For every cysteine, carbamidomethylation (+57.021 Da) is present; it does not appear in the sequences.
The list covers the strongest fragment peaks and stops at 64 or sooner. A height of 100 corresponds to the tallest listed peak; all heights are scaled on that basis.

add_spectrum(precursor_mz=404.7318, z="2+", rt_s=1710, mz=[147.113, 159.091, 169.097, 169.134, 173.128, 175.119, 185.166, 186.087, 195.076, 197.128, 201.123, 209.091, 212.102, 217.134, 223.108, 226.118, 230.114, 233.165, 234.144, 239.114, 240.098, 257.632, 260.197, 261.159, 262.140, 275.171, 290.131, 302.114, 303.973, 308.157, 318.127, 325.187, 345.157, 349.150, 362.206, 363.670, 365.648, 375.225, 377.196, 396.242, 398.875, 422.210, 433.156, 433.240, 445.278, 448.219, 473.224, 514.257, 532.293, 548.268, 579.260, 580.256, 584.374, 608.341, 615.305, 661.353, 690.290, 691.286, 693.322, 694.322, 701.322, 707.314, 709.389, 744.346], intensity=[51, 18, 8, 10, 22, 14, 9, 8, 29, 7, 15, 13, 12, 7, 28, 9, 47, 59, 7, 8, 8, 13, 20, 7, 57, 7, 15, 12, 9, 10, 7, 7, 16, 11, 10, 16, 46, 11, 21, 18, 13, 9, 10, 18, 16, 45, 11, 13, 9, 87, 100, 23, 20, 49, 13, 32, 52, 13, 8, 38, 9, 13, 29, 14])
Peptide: VTYGQLK
Assignment confidence: 0.95
Modifications: none
Molecular formula: C37H61N9O11
Error: -0.0 ppm
Explained intensity: 15%
Organism: Bos taurus
Stretches of unproven order: G4-Q5
Matched peaks:
y1 147.11
a2 173.13
b2 201.12
y2 260.20
y4 445.28
y5 608.34
y6 709.39
Likely also present: QQLVETHMAR/3 at m/z 404.88, with y1 175.12, y3 377.20, y4 514.26, y5 615.31, y6 744.35

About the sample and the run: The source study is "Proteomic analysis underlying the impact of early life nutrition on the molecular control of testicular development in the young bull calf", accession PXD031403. Material from Bos taurus was analysed. Sample details: material: testes parenchyma. The digesting enzyme was trypsin. Run on Q Exactive, fragmented with HCD.